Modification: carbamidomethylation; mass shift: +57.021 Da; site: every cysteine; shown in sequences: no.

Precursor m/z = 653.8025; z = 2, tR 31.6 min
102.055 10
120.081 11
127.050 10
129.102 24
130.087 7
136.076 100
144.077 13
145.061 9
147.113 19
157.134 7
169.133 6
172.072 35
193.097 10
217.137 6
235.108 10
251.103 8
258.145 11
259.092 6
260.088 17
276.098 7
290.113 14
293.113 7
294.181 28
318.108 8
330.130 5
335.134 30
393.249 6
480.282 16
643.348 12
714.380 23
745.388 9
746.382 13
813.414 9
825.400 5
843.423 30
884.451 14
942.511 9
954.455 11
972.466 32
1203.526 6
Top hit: NGYEEAYSVFK (confident, 99%)
Mods: none | Chemical formula: C60H83N13O20 | Calculated monoisotopic mass: 1305.5877 Da | Precursor error: +2.1 ppm | Explained intensity: 74% | Cleavages seen: 9 of 10 | Species: Homo sapiens | Order taken from the database: N1-G2
Peak labels: {"y1": 147.113, "y2": 294.181, "y3": 393.249, "y4": 480.282, "y5": 643.348, "y6": 714.380, "y7": 843.423, "y8": 972.466, "b2": 172.072, "b3": 335.134, "y1-18": 129.102, "y1-17": 130.087, "y8-18": 954.455, "b3-17": 318.108, "a2": 144.077, "int. AY": 235.108, "int. YS": 251.103, "int. EE": 259.092, "int. YE": 293.113, "int. EEA": 330.130, "immonium E": 102.055, "immonium F": 120.081, "immonium Y": 136.076}

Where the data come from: The sample was obtained from Homo sapiens. Sample conditions: run type: fraction series; strain: Hep3B; material: cells; health: hepatocellular carcinoma; method: Q Exactive, data-dependent LC-MS/MS; fraction: fraction 1. Fragmentation = HCD.